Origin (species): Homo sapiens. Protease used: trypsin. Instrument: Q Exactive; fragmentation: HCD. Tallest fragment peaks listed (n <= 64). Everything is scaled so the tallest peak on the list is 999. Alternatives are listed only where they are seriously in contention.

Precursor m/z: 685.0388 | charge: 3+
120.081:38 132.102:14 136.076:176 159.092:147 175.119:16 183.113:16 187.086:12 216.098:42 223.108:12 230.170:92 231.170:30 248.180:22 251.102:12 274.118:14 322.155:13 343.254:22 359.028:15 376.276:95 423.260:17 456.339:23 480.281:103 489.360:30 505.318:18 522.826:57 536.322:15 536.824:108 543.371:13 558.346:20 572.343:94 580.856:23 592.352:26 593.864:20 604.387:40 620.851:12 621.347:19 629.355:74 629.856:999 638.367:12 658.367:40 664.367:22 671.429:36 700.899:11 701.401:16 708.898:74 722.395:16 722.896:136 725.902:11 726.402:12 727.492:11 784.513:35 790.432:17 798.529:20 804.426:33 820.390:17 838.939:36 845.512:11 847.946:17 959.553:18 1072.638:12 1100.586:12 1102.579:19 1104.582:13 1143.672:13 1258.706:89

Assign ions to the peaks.
y1 +I	132.102
y2 +V	231.170
b3 +[TMT6plex]-K[TMT6plex]EE	845.512
b3 2+	423.260
b4 +N	959.553
b4 2+	480.281
b5 +L	1072.638
b5 2+	536.824
b6 +A	1143.672
b6 2+	572.343
b7 +D	1258.706
b7 2+	629.856
b8 2+ +W	722.896
b9 2+ +Y	804.426
b10 2+ +S	847.946
b7-H2O 2+	620.851
b7-NH3 2+	621.347
b10-H2O 2+	838.939
int SQ	216.098
int YS-CO	223.108
int YS	251.102
immonium Y	136.076
immonium W	159.092
tag ion	230.170

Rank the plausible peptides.
[TMT6plex]-K[TMT6plex]EENLADWYSQVI [secure]

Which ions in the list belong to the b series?
b3, b4, b5, b6, b7, b8, b9 and b10.

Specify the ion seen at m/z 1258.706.
m/z 1258.706 corresponds to b7, i.e. the first 7 residues (KEENLAD), charge 1+.